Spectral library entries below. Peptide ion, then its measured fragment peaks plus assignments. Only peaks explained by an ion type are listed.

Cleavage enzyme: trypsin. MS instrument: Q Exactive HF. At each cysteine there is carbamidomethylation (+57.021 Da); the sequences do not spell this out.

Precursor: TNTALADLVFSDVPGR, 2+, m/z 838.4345
-----
	m=175.118;h=8 = y1
	m=216.097;h=43 = b2
	m=299.133;h=31 = b3-18
	m=317.144;h=28 = b3
	m=329.191;h=100 = y3
	m=370.171;h=39 = b4-18
	m=388.180;h=17 = b4
	m=428.260;h=63 = y4
	m=483.254;h=4 = b5-18
	m=543.287;h=4 = y5
	m=630.319;h=26 = y6
	m=777.385;h=77 = y7
	m=876.454;h=57 = y8
	m=989.536;h=30 = y9
	m=1104.563;h=61 = y10
	m=1175.602;h=86 = y11
	m=1288.688;h=40 = y12
	m=1359.714;h=9 = y13
-----
Confidence in the match: firm, 99%

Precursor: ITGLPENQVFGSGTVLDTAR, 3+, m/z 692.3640
-----
	m=175.118;h=20 = y1
	m=187.144;h=12 = a2
	m=215.138;h=24 = b2
	m=254.149;h=46 = b3-18
	m=272.160;h=32 = b3
	m=341.145;h=18 = internal PEN
	m=347.203;h=43 = y3
	m=357.248;h=47 = a4
	m=385.242;h=19 = b4
	m=462.230;h=40 = y4
	m=469.202;h=35 = internal PENQ
	m=568.272;h=19 = internal PENQV
	m=575.313;h=100 = y5
	m=674.383;h=45 = y6
	m=775.430;h=17 = y7
	m=832.449;h=35 = y8
	m=853.439;h=22 = b8
	m=919.479;h=12 = y9
	m=952.512;h=5 = b9
	m=958.494;h=18 = y10-18
	m=976.503;h=80 = y10
	m=1105.563;h=33 = y11-18
	m=1123.574;h=85 = y11
-----
Confidence in the match: firm, 99%

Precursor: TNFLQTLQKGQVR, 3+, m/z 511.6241
-----
	m=175.119;h=100 = y1
	m=187.144;h=53 = internal TL-28
	m=197.128;h=24 = internal TL-18
	m=215.138;h=9 = internal TL
	m=216.098;h=96 = b2
	m=459.267;h=67 = y4
	m=520.305;h=24 = y9-18^2
	m=520.798;h=72 = y9-17^2
	m=529.309;h=48 = y9^2
	m=585.854;h=34 = y10^2
	m=587.363;h=37 = y5
	m=659.384;h=60 = y11^2
	m=715.420;h=50 = y6
	m=828.508;h=20 = y7
	m=929.551;h=44 = y8
-----
Confidence in the match: firm, 99%

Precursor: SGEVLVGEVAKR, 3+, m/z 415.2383
-----
	m=145.060;h=31 = b2
	m=175.118;h=18 = y1
	m=185.164;h=48 = internal VL-28
	m=187.071;h=16 = internal GE
	m=201.122;h=12 = internal EV-28
	m=213.159;h=23 = internal VL
	m=229.117;h=6 = internal EV
	m=274.102;h=28 = b3
	m=286.138;h=14 = internal GEV
	m=330.194;h=23 = y6^2
	m=374.251;h=14 = y3
	m=379.728;h=33 = y7^2
	m=436.270;h=19 = y8^2
	m=473.318;h=20 = y4
	m=485.803;h=5 = y9^2
	m=659.382;h=100 = y6
	m=758.449;h=57 = y7
	m=871.532;h=11 = y8
-----
Confidence in the match: firm, 99%